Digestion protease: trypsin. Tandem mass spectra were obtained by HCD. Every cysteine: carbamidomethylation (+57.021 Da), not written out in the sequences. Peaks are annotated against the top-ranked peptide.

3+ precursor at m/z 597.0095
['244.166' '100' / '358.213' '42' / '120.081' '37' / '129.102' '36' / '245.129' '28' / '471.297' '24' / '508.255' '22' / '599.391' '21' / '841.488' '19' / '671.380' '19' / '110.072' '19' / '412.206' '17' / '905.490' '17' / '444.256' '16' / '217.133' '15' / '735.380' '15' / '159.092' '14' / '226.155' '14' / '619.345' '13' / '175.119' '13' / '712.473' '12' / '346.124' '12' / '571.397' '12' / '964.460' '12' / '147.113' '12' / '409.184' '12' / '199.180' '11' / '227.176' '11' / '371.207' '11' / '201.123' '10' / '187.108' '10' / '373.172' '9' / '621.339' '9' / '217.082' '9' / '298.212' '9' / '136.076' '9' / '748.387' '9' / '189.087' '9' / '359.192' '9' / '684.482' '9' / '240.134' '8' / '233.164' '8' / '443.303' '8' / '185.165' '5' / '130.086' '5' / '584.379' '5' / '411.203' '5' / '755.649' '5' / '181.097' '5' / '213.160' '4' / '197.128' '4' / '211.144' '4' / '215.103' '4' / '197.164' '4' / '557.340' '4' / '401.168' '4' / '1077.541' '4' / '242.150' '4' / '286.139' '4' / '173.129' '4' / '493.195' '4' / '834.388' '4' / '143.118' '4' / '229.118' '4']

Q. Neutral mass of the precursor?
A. It is 1788.007 Da, since (m/z − 1.00728) × 3 gives that value.

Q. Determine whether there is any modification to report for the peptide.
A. No, none.

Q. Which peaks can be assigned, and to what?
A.
147.113 → y1
244.166 → y2
359.192 → y3
619.345 → y5
748.387 → y6
964.460 → y8
1077.541 → y9
599.391 → b5
712.473 → b6
129.102 → y1-H2O
130.086 → y1-NH3
226.155 → y2-H2O
571.397 → a5
684.482 → a6
346.124 → internal-SEE
358.213 → internal-IPF
471.297 → internal-IPFI
493.195 → internal-SEEF
584.379 → internal-PFIIL
120.081 → immonium F

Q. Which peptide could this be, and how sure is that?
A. KIPFIILSEEFIDPK
Assignment confidence: firm, 99%
Likely also present: ASVDVADLIGLNLVM[+15.9949]SR (3+, m/z 596.99): y1 175.119, b4 373.172, y3 409.184, y4 508.255, y5 621.339, y6 735.380, y8 905.490